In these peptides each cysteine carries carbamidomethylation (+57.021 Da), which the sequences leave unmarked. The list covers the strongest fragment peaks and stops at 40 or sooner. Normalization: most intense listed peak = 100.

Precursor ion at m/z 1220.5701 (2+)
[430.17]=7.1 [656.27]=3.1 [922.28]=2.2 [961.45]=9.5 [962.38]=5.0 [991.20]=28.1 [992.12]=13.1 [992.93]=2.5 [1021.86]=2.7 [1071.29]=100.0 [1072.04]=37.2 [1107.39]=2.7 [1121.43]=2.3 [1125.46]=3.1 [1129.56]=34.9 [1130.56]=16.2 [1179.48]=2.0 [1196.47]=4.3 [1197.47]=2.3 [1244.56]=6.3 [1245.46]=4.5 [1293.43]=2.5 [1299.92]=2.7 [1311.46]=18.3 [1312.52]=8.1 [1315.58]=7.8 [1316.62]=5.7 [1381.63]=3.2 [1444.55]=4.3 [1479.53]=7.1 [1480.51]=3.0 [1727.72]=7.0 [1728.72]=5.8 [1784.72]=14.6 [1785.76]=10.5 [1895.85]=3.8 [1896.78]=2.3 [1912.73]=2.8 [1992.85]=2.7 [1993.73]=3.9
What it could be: {"SPDDIQGPWEADPAPTSFVPDAK": "90%"}
Elemental formula: C109H158N26O38 | Calculated monoisotopic mass: 2439.1230 Da | Error: +1.1 ppm | Source protein: 2-hydroxyacyl-CoA lyase (KP509_25G075700, A0A8T2RUJ0) | Location: 491-513 | Organism: Ceratopteris richardii | Observed mass: 2439.126 Da | Order taken from the database: S1-D3, D4-I5, P8-W9, P13-A14, P15-V19, P20-K23
Fragment ions: y4+ = 430.17, b6+ = 656.27, y9+ = 961.45, y9+ isotope = 962.38, y20++ = 1071.29, b10-H2O+ = 1107.39, b10+ = 1125.46, y11+ = 1129.56, y11+ isotope = 1130.56, b11-NH3+ = 1179.48, b11+ = 1196.47, b11+ isotope = 1197.47, y12+ = 1244.56, y12+ isotope = 1245.46, b12-H2O+ = 1293.43, b12+ = 1311.46, b12+ isotope = 1312.52, y13+ = 1315.58, y13+ isotope = 1316.62, y14+ = 1444.55, b14+ = 1479.53, b14+ isotope = 1480.51, y16+ = 1727.72, y16+ isotope = 1728.72, y17+ = 1784.72, y17+ isotope = 1785.76, y18-NH3+ = 1895.85, y18-NH3+ isotope = 1896.78, y18+ = 1912.73, b19-H2O+ = 1992.85, b19-NH3+ = 1993.73

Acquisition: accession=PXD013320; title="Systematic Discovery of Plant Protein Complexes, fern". Sample: Ceratopteris richardii. Conditions of this sample: run type: fraction series; material: frond extract; extract: native extract, size exclusion chromatography. Enzyme: trypsin. The data come from Orbitrap Fusion. Low-resolution MS/MS; allow 0.5 m/z on fragment masses.